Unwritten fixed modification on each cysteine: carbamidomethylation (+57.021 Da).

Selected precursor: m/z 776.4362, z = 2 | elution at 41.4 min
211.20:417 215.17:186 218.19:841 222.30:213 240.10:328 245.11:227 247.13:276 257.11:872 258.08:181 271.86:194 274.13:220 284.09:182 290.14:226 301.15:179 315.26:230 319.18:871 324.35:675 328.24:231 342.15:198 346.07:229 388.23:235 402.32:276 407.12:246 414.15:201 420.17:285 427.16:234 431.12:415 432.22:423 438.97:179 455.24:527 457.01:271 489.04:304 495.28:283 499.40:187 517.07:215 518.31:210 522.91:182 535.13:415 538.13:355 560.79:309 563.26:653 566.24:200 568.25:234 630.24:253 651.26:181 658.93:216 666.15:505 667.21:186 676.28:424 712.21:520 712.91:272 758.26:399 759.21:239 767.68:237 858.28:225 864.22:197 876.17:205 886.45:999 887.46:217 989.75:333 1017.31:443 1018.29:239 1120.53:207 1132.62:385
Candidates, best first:
#1 KKYDMPIIMLTAK: almost certain, 99%
Modifications: none
Formula: C71H122N16O18S2
Calculated mass: 1550.8564 Da
Precursor error: +0.9 ppm
Share of listed intensity explained: 51%
Protein match: Transcriptional regulatory protein WalR (walR, P37478)
Protein's organism: Bacillus subtilis
Neutral mass: 1550.858 Da
Order taken from the database: P6-I7, A12-K13
Annotated peaks:
ion	m/z
y2	218.19
b2-NH3	240.10
b2	257.11
y3-H2O	301.15
y3	319.18
b3-H2O	402.32
y4-H2O	414.15
b3	420.17
y4	432.22
b4-H2O	517.07
b4	535.13
b9^2+	560.79
y5	563.26
b5	666.15
b5 isotope	667.21
y6	676.28
y12^2+	712.21
prec-H2O^2+	767.68
b7-H2O	858.28
y8	886.45
y8 isotope	887.46
y9	1017.31
y9 isotope	1018.29
b9	1120.53
y10	1132.62

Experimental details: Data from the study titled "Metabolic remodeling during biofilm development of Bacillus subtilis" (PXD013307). This sample is of Bacillus subtilis subsp. subtilis NCIB 3610 = ATCC 6051 = DSM 10 origin. The sample: strain: NCIB 3610; material: pellicle biofilm cells; time: 28 h. Proteolytic enzyme: trypsin. Note that fragmentation was by HCD. Fragments were measured at unit resolution, so match them within 0.5 m/z.